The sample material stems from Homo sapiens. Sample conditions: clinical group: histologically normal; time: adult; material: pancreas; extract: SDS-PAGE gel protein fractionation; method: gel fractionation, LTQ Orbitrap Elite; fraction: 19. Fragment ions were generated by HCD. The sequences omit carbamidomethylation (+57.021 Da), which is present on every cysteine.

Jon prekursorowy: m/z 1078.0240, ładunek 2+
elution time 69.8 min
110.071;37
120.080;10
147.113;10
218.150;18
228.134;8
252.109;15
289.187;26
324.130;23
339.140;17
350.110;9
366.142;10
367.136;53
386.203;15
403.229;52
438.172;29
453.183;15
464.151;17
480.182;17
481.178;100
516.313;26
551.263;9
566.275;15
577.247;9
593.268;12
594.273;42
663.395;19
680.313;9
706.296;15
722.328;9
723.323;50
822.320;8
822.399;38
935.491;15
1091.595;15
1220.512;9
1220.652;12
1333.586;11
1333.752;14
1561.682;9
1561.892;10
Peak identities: 110.071 -> immonium H; 120.080 -> immonium F; 147.113 -> y(1); 218.150 -> y(2); 228.134 -> internal NI; 252.109 -> internal HN; 289.187 -> y(3); 339.140 -> a(3); 367.136 -> b(3); 386.203 -> y(4)-NH3; 403.229 -> y(4); 453.183 -> a(4); 464.151 -> b(4)-NH3; 481.178 -> b(4); 516.313 -> y(5)
Candidate sequences: {"(carb)-GEHNIEVLEGNEQFINAAK": "secure"}
PTMs: carbamylation on the N-terminus
Molecular formula: C92H143N27O33
Calculated mass: 2154.0342 Da
Bond coverage: 7 of 18
Measured neutral mass: 2154.033 Da
Order taken from the database: G1-H3, I5-F14